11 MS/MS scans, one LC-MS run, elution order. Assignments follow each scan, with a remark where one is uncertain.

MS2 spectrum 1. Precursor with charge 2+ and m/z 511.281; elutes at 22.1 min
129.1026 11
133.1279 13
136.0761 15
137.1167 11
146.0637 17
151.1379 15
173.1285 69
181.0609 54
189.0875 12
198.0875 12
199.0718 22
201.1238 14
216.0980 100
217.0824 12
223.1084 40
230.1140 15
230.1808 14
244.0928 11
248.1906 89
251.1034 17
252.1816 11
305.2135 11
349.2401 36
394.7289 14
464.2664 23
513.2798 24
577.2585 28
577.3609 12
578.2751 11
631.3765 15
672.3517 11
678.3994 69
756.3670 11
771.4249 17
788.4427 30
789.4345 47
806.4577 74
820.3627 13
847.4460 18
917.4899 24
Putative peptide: SQQTLDTPK[+4.0251]
ID confidence: 99%
Also possible: none
Interpreted peaks: 151.1379 (y1), 248.1906 (y2), 349.2401 (y3), 464.2664 (y4), 678.3994 (y6), 806.4577 (y7), 216.0980 (b2), 133.1279 (y1-H2O), 230.1808 (y2-H2O), 788.4427 (y7-H2O), 789.4345 (y7-NH3), 394.7289 (y7-H2O^2), 917.4899 (y8-NH3), 198.0875 (b2-H2O), 199.0718 (b2-NH3), 189.0875 (int(DT-CO)), 217.0824 (int(DT)), 230.1140 (int(QT))

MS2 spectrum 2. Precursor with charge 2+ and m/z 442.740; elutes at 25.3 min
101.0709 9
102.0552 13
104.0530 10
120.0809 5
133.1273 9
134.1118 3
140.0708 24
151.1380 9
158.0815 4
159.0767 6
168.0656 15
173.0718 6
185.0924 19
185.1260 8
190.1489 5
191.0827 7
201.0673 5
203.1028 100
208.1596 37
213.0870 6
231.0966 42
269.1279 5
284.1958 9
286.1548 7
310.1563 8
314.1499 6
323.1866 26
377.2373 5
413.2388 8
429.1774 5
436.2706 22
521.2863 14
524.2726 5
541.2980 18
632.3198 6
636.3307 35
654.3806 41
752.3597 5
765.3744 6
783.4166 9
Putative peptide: TELQEVR[+10.0083]
ID confidence: 99%
Also possible: none
Interpreted peaks: 185.1260 (y1), 284.1958 (y2), 413.2388 (y3), 541.2980 (y4), 654.3806 (y5), 783.4166 (y6), 231.0966 (b2), 524.2726 (y4-NH3), 213.0870 (b2-H2O), 203.1028 (a2), 101.0709 (Q immonium), 102.0552 (E immonium)

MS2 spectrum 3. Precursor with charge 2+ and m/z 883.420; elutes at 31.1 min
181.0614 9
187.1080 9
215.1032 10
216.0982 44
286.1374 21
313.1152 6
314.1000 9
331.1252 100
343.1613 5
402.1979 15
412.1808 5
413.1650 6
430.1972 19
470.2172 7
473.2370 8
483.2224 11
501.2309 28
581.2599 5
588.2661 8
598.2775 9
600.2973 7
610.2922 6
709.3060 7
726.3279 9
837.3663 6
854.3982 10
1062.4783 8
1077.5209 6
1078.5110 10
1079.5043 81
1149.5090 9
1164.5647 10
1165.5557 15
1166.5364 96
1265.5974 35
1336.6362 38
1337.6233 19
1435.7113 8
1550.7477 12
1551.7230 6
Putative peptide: SQDVAVSPQQQQC[+125.0477]SK[+8.0142]
ID confidence: 90%
Also possible: none
Interpreted peaks: 470.2172 (y3), 598.2775 (y4), 726.3279 (y5), 854.3982 (y6), 1079.5043 (y8), 1166.5364 (y9), 1265.5974 (y10), 1336.6362 (y11), 1435.7113 (y12), 1550.7477 (y13), 216.0982 (b2), 331.1252 (b3), 430.1972 (b4), 501.2309 (b5), 600.2973 (b6), 709.3060 (y5-NH3), 837.3663 (y6-NH3), 1062.4783 (y8-NH3), 1149.5090 (y9-NH3), 313.1152 (b3-H2O), 314.1000 (b3-NH3), 412.1808 (b4-H2O), 413.1650 (b4-NH3), 483.2224 (b5-H2O), 402.1979 (a4), 473.2370 (a5), 187.1080 (int(VS)), 215.1032 (int(DV)), 286.1374 (int(DVA)), 343.1613 (int(QDV)), 610.2922 (int(PQQQQ))

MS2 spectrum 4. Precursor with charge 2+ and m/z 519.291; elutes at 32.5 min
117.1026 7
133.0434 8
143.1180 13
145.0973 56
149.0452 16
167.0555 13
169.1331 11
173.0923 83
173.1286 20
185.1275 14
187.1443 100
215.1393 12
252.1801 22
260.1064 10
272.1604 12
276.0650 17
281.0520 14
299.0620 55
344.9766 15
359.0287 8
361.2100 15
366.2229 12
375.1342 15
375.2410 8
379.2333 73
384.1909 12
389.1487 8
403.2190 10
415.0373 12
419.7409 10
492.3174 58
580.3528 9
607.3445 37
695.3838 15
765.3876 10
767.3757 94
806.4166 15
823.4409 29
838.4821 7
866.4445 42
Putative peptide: TIQDTLNPK[+8.0142]
ID confidence: 99%
Also possible: none
Interpreted peaks: 252.1801 (y2), 366.2229 (y3), 580.3528 (y5), 695.3838 (y6), 823.4409 (y7), 215.1393 (b2), 806.4166 (y7-NH3), 403.2190 (y7-H2O^2), 187.1443 (a2)

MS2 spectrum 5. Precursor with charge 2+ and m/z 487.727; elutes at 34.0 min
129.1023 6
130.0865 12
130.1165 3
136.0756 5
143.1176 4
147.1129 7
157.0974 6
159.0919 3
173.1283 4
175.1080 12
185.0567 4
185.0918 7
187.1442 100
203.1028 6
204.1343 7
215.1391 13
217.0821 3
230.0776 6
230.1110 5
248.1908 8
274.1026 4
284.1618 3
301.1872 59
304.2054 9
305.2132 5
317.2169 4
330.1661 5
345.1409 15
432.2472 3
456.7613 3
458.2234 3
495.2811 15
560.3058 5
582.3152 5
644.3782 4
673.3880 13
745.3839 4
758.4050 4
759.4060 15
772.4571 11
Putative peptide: DNYSPGWK[+8.0142]
ID confidence: 50%
Also possible: none
Interpreted peaks: 495.2811 (y4), 582.3152 (y5), 745.3839 (y6), 230.0776 (b2), 136.0756 (Y immonium), 159.0919 (W immonium)

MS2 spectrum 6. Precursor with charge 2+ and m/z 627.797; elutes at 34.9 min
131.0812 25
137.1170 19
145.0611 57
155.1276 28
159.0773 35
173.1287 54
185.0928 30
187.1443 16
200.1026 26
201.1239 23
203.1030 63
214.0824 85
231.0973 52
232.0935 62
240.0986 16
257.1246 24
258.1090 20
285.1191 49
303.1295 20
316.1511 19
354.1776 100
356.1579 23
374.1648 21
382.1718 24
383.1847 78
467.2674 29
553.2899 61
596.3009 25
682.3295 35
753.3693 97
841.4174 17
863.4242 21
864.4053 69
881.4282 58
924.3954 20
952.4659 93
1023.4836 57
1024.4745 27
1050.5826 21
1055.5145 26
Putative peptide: SGSAAQAEGLC[+125.0477]K[+8.0142]
ID confidence: 90%
Also possible: none
Interpreted peaks: 155.1276 (y1), 383.1847 (y2), 553.2899 (y4), 682.3295 (y5), 753.3693 (y6), 881.4282 (y7), 952.4659 (y8), 145.0611 (b2), 232.0935 (b3), 303.1295 (b4), 374.1648 (b5), 137.1170 (y1-H2O), 863.4242 (y7-H2O), 864.4053 (y7-NH3), 214.0824 (b3-H2O), 285.1191 (b4-H2O), 356.1579 (b5-H2O), 131.0812 (int(SA-CO)), 159.0773 (int(SA)), 200.1026 (int(AQ)), 240.0986 (int(AEG-H2O)), 258.1090 (int(AEG))

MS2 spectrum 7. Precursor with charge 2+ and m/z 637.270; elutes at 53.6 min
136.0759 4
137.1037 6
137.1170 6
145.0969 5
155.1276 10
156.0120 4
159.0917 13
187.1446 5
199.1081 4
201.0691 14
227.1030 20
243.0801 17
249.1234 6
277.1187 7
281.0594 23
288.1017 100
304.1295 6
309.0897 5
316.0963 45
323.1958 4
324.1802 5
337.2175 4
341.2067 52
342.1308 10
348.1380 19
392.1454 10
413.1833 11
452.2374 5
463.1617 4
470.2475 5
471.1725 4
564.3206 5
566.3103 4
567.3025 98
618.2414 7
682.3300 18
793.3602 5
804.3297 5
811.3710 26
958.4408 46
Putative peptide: SC[+125.0477]FEDPEWK[+8.0142]
ID confidence: 90%
Also possible: none
Interpreted peaks: 155.1276 (y1), 341.2067 (y2), 470.2475 (y3), 567.3025 (y4), 682.3300 (y5), 811.3710 (y6), 958.4408 (y7), 316.0963 (b2), 463.1617 (b3), 137.1170 (y1-H2O), 323.1958 (y2-H2O), 324.1802 (y2-NH3), 452.2374 (y3-H2O), 793.3602 (y6-H2O), 288.1017 (a2), 199.1081 (int(PE-CO)), 227.1030 (int(PE)), 249.1234 (int(FE-CO)), 277.1187 (int(FE)), 342.1308 (int(EDP)), 392.1454 (int(FED)), 413.1833 (int(PEW)), 471.1725 (int(EDPE)), 159.0917 (W immonium)

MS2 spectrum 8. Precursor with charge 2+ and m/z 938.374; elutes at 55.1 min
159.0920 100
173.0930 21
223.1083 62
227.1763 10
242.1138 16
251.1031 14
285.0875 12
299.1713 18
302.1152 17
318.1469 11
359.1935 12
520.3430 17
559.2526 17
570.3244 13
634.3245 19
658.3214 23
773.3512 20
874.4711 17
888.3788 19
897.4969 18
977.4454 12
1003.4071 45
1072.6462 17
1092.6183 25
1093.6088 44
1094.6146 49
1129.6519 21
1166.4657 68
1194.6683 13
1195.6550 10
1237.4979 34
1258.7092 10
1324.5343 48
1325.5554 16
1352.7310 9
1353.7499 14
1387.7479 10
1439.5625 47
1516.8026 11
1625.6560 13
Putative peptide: SYWDSAYDDDVMENR[+10.0083]
ID confidence: 99%
Also possible: none
Interpreted peaks: 299.1713 (y2), 559.2526 (y4), 658.3214 (y5), 773.3512 (y6), 888.3788 (y7), 1003.4071 (y8), 1166.4657 (y9), 1237.4979 (y10), 1324.5343 (y11), 1439.5625 (y12), 1625.6560 (y13), 251.1031 (b2), 223.1083 (a2), 302.1152 (int(WD)), 159.0920 (W immonium)

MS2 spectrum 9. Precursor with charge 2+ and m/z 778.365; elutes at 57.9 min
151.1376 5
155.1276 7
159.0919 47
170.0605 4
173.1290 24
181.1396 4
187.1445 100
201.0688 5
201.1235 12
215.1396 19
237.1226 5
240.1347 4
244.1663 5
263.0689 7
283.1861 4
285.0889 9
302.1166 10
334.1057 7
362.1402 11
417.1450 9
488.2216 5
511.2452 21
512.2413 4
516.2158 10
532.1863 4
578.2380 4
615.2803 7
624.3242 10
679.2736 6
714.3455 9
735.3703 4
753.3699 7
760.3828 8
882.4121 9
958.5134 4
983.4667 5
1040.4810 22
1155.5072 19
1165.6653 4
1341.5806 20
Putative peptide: TIWDGTEEIC[+125.0477]QK[+8.0142]
ID confidence: 90%
Also possible: none
Interpreted peaks: 155.1276 (y1), 283.1861 (y2), 511.2452 (y3), 624.3242 (y4), 753.3699 (y5), 882.4121 (y6), 983.4667 (y7), 1040.4810 (y8), 1155.5072 (y9), 1341.5806 (y10), 215.1396 (b2), 187.1445 (a2), 302.1166 (int(WD)), 159.0919 (W immonium)

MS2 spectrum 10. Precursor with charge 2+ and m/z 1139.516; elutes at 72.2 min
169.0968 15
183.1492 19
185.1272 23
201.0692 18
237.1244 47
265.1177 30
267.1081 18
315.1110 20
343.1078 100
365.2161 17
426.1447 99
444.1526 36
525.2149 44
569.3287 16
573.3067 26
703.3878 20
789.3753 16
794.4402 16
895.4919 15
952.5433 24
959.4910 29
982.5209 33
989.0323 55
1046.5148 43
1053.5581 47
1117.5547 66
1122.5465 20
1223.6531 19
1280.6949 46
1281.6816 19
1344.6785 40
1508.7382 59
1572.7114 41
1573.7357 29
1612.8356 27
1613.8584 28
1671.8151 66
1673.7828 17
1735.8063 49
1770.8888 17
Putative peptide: NC[+125.0477]TVYC[+125.0477]GGIASGLTDQLM[+15.9949]R[+10.0083]
ID confidence: 90%
Also possible: none
Interpreted peaks: 185.1272 (y1), 573.3067 (y4), 789.3753 (y6), 959.4910 (y8), 1046.5148 (y9), 1117.5547 (y10), 1344.6785 (y13), 1735.8063 (y15), 343.1078 (b2), 444.1526 (b3), 895.4919 (y8-CH4SO), 982.5209 (y9-CH4SO), 1053.5581 (y10-CH4SO), 1508.7382 (y14-CH4SO), 426.1447 (b3-H2O), 525.2149 (b4-H2O), 315.1110 (a2)

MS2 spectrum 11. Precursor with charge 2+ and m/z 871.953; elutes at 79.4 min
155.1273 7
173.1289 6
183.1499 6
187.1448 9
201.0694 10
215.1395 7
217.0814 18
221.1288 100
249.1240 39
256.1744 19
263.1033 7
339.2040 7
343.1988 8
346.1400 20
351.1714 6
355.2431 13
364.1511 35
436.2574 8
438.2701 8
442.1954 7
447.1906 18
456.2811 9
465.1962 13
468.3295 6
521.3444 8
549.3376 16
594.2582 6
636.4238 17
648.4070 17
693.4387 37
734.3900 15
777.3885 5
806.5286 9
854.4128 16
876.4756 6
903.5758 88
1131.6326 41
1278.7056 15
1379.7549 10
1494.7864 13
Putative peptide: TFDTFC[+125.0477]PLGPALVTK[+8.0142]
ID confidence: 90%
Also possible: none
Interpreted peaks: 155.1273 (y1), 256.1744 (y2), 355.2431 (y3), 468.3295 (y4), 636.4238 (y6), 693.4387 (y7), 806.5286 (y8), 903.5758 (y9), 1131.6326 (y10), 1278.7056 (y11), 1379.7549 (y12), 1494.7864 (y13), 249.1240 (b2), 364.1511 (b3), 465.1962 (b4), 346.1400 (b3-H2O), 447.1906 (b4-H2O), 594.2582 (b5-H2O), 221.1288 (a2), 217.0814 (int(DT)), 263.1033 (int(FD)), 339.2040 (int(LGPA)), 436.2574 (int(PLGPA)), 549.3376 (int(PLGPAL))

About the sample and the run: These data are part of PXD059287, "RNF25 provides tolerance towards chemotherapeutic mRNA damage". The sample analysed here came from Homo sapiens. Conditions of this sample: strain: HAP1; material: cells; dose: 5 µM; time: 4 hours; extract: diGly (ubiquitin remnant) peptide enrichment. Enzyme: trypsin. Fragment spectra were generated by HCD and measured on Q Exactive Plus.